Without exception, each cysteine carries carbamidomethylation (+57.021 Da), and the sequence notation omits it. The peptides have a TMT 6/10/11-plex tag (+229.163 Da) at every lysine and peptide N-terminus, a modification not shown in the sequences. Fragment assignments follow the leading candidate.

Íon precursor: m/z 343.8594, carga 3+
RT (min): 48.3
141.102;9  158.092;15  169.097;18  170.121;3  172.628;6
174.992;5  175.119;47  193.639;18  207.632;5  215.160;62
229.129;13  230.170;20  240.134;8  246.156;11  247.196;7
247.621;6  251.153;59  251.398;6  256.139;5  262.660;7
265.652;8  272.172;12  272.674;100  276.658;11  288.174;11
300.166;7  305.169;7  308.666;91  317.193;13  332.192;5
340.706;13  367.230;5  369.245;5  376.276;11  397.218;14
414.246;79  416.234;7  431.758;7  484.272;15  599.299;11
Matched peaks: 175.119 [y1+], 246.156 [y2+], 317.193 [y3+], 414.246 [y4+], 193.639 [b1++], 251.153 [b2++], 308.666 [b3++], 158.092 [y1-NH3+], 229.129 [y2-NH3+], 300.166 [y3-NH3+], 397.218 [y4-NH3+], 484.272 [b2-NH3+], 599.299 [b3-NH3+], 141.102 [internal PA-CO], 169.097 [internal PA], 240.134 [internal PAA], 230.170 [cleaved tag]
Sequences that fit: {"RDDPAAR": "99%"}
Modified residues: only the fixed ones | Chemical formula: C39[13C]4H73N14[15N]O14 | Theoretical neutral mass: 1028.5566 Da | Explained intensity: 59% | Bond coverage: 6 of 6 | From protein: KH domain-containing, RNA-binding, signal transduction-associated protein 1 (KHDRBS1, Q07666) | Location: 4-10 | Protein's organism: Homo sapiens | Measured neutral mass: 1028.556 Da

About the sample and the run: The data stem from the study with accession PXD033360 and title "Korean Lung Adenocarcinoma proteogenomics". Organism: Homo sapiens. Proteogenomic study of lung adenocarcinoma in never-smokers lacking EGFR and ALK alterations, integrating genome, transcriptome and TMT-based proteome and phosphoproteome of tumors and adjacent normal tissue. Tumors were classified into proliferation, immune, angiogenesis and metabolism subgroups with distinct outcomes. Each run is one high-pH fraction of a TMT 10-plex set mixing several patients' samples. Proteolysis was carried out with trypsin. The mass spectrometer used was Q Exactive, with HCD as the fragmentation method.